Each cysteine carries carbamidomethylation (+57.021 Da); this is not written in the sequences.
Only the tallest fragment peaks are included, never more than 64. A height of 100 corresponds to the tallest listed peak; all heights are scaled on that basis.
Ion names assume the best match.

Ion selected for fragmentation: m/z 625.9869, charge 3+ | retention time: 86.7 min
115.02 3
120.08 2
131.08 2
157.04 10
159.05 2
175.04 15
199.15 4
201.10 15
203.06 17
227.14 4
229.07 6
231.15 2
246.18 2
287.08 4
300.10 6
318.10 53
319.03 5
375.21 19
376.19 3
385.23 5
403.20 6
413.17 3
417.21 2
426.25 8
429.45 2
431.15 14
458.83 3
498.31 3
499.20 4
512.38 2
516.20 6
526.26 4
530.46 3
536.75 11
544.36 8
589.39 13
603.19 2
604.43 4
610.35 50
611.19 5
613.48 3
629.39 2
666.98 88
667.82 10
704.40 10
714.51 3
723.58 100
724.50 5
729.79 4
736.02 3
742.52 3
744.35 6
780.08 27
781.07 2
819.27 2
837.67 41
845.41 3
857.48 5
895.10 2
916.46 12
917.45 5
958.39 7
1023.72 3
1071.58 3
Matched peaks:
| m/z | ion |
|---|---|
| 375.21 | y3 +LSR |
| 589.39 | y5 +VD |
| 704.40 | y6 +D |
| 916.46 | y8 +PD |
| 458.83 | y8(2+) |
| 536.75 | y9(2+) +R |
| 610.35 | y10(2+) +F |
| 666.98 | y11(2+) +I |
| 723.58 | y12(2+) +L |
| 780.08 | y13(2+) +L |
| 837.67 | y14(2+) +D |
| 895.10 | y15(2+) +D |
| 203.06 | b2 +SD |
| 318.10 | b3 +D |
| 431.15 | b4 +L |
| 544.36 | b5 +L |
| 157.04 | y1-H2O |
| 300.10 | b3-H2O |
| 413.17 | b4-H2O |
| 526.26 | b5-H2O |
| 629.39 | a6 |
| 175.04 | y1 or a2 |
| 120.08 | Imm-F |
| 376.19 | y3 isotope |
| 917.45 | y8 isotope |
Proposed peptide: SDDLLIFRPDDVDLSR (0.99)
Modified residues: none; Elemental formula: C81H130N22O29; Monoisotopic mass: 1874.9374 Da; Precursor mass error: +0.8 ppm; Bonds covered: 11 of 15; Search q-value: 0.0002; Observed mass: 1874.939 Da; Residues the ladder does not order: P9-D10, V12-D13, L14-R16

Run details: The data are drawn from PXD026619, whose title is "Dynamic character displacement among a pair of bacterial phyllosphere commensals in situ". Organisms in this study: Rhizobium sp. Leaf68 and Sphingomonas sp. Leaf257. Two leaf commensal bacteria, Sphingomonas Leaf257 and Rhizobium Leaf68, were recovered from Arabidopsis phyllosphere after mono- or co-colonization and their proteomes compared. Growth on agar served as a reference to in planta conditions. The aim was to test whether co-occurrence shifts proteome allocation. Protein digestion was performed with trypsin. Instrument: Orbitrap Fusion (fragmentation by HCD). Low-resolution MS/MS; allow 0.5 m/z on fragment masses.